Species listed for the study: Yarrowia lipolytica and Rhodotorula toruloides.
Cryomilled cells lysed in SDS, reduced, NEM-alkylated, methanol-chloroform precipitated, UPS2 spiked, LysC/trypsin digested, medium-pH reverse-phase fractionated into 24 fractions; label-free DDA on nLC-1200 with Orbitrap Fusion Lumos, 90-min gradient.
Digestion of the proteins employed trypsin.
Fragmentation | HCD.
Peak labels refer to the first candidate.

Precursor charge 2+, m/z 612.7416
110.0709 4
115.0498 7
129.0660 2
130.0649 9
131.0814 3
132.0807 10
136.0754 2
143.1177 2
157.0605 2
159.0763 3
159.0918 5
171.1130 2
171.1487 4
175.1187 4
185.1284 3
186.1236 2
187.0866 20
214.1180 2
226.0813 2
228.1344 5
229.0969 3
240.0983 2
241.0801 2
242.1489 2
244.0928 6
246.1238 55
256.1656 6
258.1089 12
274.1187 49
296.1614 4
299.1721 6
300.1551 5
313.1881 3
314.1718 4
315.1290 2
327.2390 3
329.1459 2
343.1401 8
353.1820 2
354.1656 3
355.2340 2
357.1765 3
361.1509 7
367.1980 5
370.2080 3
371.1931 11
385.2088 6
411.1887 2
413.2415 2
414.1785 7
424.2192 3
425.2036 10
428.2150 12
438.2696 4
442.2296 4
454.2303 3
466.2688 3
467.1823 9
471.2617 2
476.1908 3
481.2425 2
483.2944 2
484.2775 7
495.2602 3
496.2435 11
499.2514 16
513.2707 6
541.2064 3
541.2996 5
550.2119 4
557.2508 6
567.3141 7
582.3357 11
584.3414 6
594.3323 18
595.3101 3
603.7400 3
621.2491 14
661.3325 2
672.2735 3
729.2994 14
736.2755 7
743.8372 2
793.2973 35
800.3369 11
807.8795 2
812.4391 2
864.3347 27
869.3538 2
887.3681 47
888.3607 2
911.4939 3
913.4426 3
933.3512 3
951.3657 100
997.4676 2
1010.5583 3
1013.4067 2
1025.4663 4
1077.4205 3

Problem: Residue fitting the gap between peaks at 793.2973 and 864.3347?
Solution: The difference is 71.0374, which corresponds to alanine (A), residue mass 71.0371.

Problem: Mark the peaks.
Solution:
m/z 129.0660: int(AG)
m/z 131.0814: int(SA-CO)
m/z 159.0763: int(SA)
m/z 159.0918: W immonium
m/z 175.1187: y1
m/z 244.0928: int(AGD)
m/z 246.1238: a2
m/z 274.1187: b2
m/z 315.1290: int(AGDA)
m/z 343.1401: b3-H2O
m/z 361.1509: b3
m/z 414.1785: b4-H2O
m/z 467.1823: y8-H2O(2+)
m/z 476.1908: y8(2+)
m/z 550.2119: y3
m/z 557.2508: y4-CH4SO
m/z 603.7400: parent-H2O(2+)
m/z 621.2491: y4
m/z 672.2735: y5-CH4SO
m/z 729.2994: y6-CH4SO
m/z 736.2755: y5
m/z 793.2973: y6
m/z 800.3369: y7-CH4SO
m/z 864.3347: y7
m/z 887.3681: y8-CH4SO
m/z 933.3512: y8-H2O
m/z 951.3657: y8

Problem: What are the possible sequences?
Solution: SWSAGDAC[Nethylmaleimide]M[Oxidation]R
Probability: 99%